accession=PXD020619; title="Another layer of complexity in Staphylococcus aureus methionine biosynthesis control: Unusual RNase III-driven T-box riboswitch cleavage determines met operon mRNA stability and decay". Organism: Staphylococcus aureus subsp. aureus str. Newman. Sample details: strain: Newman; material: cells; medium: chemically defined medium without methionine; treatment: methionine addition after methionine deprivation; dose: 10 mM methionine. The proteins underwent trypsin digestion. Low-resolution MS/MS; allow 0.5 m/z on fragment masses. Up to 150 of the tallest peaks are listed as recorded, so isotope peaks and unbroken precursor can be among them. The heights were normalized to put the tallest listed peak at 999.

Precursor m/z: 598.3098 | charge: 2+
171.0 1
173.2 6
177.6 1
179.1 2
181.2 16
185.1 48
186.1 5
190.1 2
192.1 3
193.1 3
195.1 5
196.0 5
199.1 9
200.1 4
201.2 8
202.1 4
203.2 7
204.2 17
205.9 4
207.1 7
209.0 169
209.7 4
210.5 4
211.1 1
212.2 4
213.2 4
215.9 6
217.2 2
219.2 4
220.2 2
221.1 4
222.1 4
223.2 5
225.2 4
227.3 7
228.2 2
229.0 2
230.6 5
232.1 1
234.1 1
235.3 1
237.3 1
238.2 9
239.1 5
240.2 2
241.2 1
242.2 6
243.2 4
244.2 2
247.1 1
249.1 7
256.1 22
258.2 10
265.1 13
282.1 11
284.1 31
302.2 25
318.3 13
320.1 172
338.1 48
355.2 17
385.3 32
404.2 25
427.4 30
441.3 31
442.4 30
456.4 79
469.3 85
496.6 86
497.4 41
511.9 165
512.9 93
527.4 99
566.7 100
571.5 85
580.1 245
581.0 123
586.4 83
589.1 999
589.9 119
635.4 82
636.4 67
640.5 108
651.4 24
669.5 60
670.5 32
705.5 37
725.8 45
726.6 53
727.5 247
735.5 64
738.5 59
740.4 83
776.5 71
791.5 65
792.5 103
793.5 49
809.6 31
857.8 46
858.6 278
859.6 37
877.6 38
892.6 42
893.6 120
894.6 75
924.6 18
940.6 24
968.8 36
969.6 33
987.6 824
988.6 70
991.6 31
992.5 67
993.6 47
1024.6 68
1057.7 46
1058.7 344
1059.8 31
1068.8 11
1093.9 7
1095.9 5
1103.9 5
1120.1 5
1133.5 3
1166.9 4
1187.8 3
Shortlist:
- HAEMSLASLAR(+10.01) [very high]
PTMs: a heavy SILAC label on R11
Precursor mass error: -0.3 ppm
Intensity explained: 57%
Bonds covered: 9 of 10
Neutral mass: 1194.605 Da
Fragment annotation: 185.1 [y1] | 209.0 [b2] | 256.1 [y2] | 320.1 [b3-H2O] | 338.1 [b3] | 441.3 [a4] | 456.4 [y4] | 469.3 [b4] | 527.4 [y5] | 589.1 [precursor-H2O^2+] | 640.5 [y6] | 651.4 [b6-H2O] | 669.5 [b6] | 670.5 [b6 isotope] | 727.5 [y7] | 740.4 [b7] | 809.6 [b8-H2O] | 858.6 [y8] | 859.6 [y8 isotope] | 940.6 [b9] | 987.6 [y9] | 988.6 [y9 isotope] | 1058.7 [y10] | 1059.8 [y10 isotope]